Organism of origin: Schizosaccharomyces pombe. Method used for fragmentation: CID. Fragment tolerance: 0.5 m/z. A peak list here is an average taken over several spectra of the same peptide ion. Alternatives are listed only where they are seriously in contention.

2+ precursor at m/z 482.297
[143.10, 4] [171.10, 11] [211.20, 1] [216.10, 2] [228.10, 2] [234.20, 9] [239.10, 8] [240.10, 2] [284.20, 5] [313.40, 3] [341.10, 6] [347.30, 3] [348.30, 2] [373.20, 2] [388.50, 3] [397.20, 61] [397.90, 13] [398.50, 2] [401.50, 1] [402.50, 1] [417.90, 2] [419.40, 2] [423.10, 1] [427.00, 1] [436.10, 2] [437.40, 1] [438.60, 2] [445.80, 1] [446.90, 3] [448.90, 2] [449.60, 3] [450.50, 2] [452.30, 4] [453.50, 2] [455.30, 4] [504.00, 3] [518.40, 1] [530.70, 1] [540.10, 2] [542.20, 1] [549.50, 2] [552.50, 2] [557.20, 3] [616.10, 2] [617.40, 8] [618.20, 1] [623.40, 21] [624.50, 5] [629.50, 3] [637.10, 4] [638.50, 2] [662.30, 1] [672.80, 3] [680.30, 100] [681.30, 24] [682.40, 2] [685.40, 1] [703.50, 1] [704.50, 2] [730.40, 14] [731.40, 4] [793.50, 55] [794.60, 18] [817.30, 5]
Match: GLIGYIISK
ID confidence: 0.99
Alternative assignments: none close
PTMs: none
Chemical formula: C46H78N10O12
Calculated monoisotopic mass: 962.5801 Da
Matched intensity: 75%
Bond coverage: 6 of 8
Species: Schizosaccharomyces pombe
Residues the ladder does not order: G1-L2, Y5-I6
Annotation:
680.30: y6
397.20: y7++
793.50: y7
681.30: y6 isotope
623.40: y5
794.60: y7 isotope
730.40: b7
171.10: b2
234.20: y2
617.40: b6
817.30: b8
624.50: y5 isotope
284.20: b3
143.10: a2
731.40: b7 isotope
347.30: y3
216.10: y2-H2O